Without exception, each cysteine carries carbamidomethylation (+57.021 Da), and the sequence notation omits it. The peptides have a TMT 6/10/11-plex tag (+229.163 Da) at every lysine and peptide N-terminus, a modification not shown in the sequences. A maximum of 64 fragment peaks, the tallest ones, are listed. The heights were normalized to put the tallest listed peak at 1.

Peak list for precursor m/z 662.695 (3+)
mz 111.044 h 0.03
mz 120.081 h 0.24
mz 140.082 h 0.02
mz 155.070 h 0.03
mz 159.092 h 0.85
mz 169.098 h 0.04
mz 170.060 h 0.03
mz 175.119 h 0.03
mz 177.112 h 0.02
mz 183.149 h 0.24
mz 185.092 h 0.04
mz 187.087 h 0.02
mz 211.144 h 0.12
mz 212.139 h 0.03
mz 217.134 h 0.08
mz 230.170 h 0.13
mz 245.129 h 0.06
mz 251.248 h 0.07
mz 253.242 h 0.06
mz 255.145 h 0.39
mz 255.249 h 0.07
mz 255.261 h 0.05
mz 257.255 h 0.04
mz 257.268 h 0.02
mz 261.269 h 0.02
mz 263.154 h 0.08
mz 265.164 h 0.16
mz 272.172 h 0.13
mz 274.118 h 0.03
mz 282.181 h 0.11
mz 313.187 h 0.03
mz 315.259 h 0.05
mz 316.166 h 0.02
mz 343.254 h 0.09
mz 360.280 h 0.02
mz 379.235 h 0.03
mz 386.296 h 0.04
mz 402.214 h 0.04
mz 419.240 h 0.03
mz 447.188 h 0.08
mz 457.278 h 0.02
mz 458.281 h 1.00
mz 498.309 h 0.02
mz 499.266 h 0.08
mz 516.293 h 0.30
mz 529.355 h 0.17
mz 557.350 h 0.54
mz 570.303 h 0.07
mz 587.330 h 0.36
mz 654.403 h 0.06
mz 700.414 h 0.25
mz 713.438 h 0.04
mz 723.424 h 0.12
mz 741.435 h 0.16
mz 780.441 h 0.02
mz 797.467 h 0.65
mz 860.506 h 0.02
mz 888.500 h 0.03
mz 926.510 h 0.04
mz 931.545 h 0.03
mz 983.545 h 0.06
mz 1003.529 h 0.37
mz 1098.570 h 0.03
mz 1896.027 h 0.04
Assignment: LDVPSFDWPIAPFPR, confident, 99%
Mods: only the fixed ones
Elemental formula: C94[13C]4H141N20[15N]O23
Monoisotopic mass: 1985.0614 Da
Intensity explained: 87%
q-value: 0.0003
Measured neutral mass: 1985.063 Da
Order not fixed by the main ion series: none
Identified fragments:
| m/z | ion |
|---|---|
| 120.08 | immonium F |
| 159.09 | immonium W |
| 169.10 | internal-AP |
| 175.12 | y1 |
| 183.15 | internal-PI-CO |
| 185.09 | internal-PS |
| 211.14 | internal-PI |
| 217.13 | internal-PF-CO |
| 230.17 | whole tag |
| 245.13 | internal-PF |
| 255.15 | y2-NH3 |
| 272.17 | y2 |
| 282.18 | internal-PIA |
| 315.26 | a1 |
| 316.17 | internal-APF |
| 343.25 | b1 |
| 379.24 | internal-PIAP |
| 402.21 | y3-NH3 |
| 419.24 | y3 |
| 447.19 | internal-PSFD |
| 458.28 | b2 |
| 499.27 | y4-NH3 |
| 516.29 | y4 |
| 529.36 | a3 |
| 557.35 | b3 |
| 570.30 | y5-NH3 |
| 587.33 | y5 |
| 654.40 | b4 |
| 700.41 | y6 |
| 713.44 | a5 |
| 723.42 | b5-H2O |
| 741.44 | b5 |
| 780.44 | y7-NH3 |
| 797.47 | y7 |
| 860.51 | a6 |
| 888.50 | b6 |
| 983.55 | y8 |
| 1003.53 | b7 |
| 1098.57 | y9 |

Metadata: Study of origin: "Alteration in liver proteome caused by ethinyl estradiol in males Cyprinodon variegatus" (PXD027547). The material is from Cyprinodon variegatus. The sample was digested using trypsin. MS used: LTQ Orbitrap Elite.